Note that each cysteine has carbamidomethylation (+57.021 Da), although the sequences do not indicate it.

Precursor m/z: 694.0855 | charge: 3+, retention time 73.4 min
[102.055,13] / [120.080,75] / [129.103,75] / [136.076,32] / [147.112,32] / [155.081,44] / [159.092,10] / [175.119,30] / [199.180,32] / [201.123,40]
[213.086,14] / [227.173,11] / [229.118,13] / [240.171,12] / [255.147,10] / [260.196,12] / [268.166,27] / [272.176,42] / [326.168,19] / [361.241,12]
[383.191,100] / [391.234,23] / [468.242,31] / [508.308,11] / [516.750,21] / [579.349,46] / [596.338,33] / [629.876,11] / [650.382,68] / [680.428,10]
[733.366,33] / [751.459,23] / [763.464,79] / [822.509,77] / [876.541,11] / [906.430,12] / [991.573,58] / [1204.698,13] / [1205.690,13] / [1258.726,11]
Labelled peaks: 120.080 is immonium F, 129.103 is y1-H2O, 147.112 is y1, 155.081 is int. PG, 199.180 is a2, 201.123 is int. DI-CO, 213.086 is int. PD, 227.173 is b2, 229.118 is int. DI, 260.196 is y2, 326.168 is int. PDI, 361.241 is y3, 383.191 is int. PGID, 468.242 is int. PDIAA, 508.308 is y4, 579.349 is y5, 629.876 is y12^2+, 650.382 is y6, 680.428 is b6, 751.459 is b7, 763.464 is y7, 822.509 is b8, 876.541 is y8, 991.573 is y9, 1204.698 is b12, 1258.726 is y12
Proposed sequence: LLKPDIAAPGIDILAAFTLK (very strong)
Theoretical neutral mass: 2079.2344 Da
Share of listed intensity explained: 75%
Backbone bonds with an ion: 13 of 19
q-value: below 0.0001

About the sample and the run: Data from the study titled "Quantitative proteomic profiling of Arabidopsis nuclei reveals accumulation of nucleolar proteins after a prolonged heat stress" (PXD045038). The sample originates from Arabidopsis thaliana. Experimental condition: strain: Col-0; material: seedling nuclei; time: 15-day-old seedlings; medium: MS medium with 1% sucrose; extract: nuclear protein extract. For digestion, trypsin was used. Run on Q Exactive Plus.